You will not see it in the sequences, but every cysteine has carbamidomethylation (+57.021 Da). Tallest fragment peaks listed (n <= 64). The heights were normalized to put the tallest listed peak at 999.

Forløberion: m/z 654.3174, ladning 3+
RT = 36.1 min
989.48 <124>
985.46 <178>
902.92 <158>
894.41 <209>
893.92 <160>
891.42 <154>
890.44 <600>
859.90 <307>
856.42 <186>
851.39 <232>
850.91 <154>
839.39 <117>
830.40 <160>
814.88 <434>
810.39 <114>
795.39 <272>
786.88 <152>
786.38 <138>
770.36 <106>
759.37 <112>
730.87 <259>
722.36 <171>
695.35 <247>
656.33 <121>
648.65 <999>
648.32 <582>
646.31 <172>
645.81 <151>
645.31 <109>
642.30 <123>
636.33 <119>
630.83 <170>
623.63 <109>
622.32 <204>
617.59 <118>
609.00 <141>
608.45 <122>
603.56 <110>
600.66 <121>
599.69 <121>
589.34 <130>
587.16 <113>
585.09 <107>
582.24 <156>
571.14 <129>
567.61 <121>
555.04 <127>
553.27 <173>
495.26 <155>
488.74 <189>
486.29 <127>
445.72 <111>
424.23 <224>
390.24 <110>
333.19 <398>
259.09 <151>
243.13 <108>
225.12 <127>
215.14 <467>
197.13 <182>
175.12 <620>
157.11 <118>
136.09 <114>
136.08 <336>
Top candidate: RQLEEAEEEATRAN(deam)ASR (90%)
Theoretical neutral mass: 1959.9246 Da
Intensity explained: 39%
Bond coverage: 7 of 16
Precursor neutral mass: 1959.930 Da
Peaks accounted for: {"648.65": "precursor-17^3", "175.12": "y1", "648.32": "precursor-18^3", "814.88": "b14^2", "333.19": "y3", "424.23": "y8^2", "894.41": "y16-17^2", "488.74": "y9^2", "856.42": "b7", "985.46": "b8", "553.27": "y10^2", "893.92": "b16^2", "902.92": "y16^2", "656.33": "b5", "157.11": "y1-18", "839.39": "b7-17", "759.37": "y7-17"}

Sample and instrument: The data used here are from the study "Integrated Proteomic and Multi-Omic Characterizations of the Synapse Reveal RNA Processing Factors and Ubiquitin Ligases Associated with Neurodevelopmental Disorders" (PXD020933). Species in the dataset: Homo sapiens and Mus musculus. Conditions of this sample: material: cortex; genotype: wild type; treatment: immunoprecipitation with anti-CUL3; time: adult; extract: immunoprecipitate. Protease used: trypsin. Spectra were recorded on Q Exactive using HCD fragmentation.